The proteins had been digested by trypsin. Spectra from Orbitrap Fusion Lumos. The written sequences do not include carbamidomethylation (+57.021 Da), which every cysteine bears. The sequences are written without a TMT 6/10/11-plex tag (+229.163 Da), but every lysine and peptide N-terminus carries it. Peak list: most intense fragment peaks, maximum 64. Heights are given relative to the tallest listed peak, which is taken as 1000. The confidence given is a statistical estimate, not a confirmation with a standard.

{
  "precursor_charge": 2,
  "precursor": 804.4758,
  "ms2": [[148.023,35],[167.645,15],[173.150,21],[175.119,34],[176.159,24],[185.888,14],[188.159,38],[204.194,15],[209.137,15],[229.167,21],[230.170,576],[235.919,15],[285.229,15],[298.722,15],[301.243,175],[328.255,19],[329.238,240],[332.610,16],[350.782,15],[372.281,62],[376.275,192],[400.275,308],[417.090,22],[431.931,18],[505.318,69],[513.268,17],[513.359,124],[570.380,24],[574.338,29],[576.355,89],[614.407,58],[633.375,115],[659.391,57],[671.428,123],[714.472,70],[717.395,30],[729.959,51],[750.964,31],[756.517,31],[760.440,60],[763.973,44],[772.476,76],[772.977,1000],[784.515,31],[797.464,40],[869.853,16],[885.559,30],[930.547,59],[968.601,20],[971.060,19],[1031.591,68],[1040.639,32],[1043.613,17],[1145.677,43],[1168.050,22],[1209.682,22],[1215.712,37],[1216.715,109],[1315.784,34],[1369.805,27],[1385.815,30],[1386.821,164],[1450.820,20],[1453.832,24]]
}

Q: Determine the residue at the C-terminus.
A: It is lysine (K).

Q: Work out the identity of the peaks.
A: 376.275 y1 +K, 505.318 y2 +E, 576.355 y3 +A, 329.238 b1 +V, 400.275 b2 +A, 513.359 b3 +L, 614.407 b4 +T, 671.428 b5 +G, 784.515 b6 +L, 885.559 b7 +T, 659.391 y4-CH4SO, 760.440 y5-CH4SO, 930.547 y7-CH4SO, 1031.591 y8-CH4SO, 1215.712 y10-CH4SO, 968.601 b8-CH4SO, 301.243 a1, 372.281 a2, 756.517 a6, 772.476 prec-CH4SO++, 230.170 cleaved tag

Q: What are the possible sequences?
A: VALTGLTM(+15.99)AEK, high, 99%